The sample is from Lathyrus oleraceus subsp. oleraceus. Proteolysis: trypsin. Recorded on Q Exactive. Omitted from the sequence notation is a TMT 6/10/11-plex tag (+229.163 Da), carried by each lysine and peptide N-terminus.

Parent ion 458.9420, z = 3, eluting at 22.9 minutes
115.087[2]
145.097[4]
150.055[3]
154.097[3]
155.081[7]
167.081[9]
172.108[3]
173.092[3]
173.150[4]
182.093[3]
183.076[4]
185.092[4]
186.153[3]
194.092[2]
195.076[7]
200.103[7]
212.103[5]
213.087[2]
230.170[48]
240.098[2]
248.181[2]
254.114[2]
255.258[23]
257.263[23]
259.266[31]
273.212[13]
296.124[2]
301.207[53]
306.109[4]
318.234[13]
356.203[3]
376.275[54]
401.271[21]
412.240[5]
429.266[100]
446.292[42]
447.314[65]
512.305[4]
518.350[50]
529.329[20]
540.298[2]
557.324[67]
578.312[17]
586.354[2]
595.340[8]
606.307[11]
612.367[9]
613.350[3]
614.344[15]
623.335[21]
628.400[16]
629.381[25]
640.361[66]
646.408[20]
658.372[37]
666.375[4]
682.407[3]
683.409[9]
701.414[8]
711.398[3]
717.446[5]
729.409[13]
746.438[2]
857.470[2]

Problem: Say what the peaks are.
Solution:
- y1, 376.275
- y2, 447.314
- y3, 518.350
- y4, 646.408
- y5, 717.446
- b1, 301.207
- b2, 429.266
- b3, 557.324
- b4, 658.372
- b5, 729.409
- b6, 857.470
- y4-H2O, 628.400
- y4-NH3, 629.381
- b2-NH3, 412.240
- b3-NH3, 540.298
- b4-H2O, 640.361
- b5-H2O, 711.398
- a1, 273.212
- a2, 401.271
- a3, 529.329
- a5, 701.414
- int. TA-CO, 145.097
- int. TA-H2O, 155.081
- int. AQ-CO, 172.108
- int. TA, 173.092
- int. AQ, 200.103
- whole tag, 230.170

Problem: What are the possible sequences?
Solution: AQQTAQAAK
Estimated confidence: confident, 99%

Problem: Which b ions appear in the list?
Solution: b1, b2, b3, b4, b5 and b6.

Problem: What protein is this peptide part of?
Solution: Uncharacterized protein (KIW84_077064, A0A9D4W108, Pisum sativum), residues 39 to 47 (other genes whose proteins hold it: 1).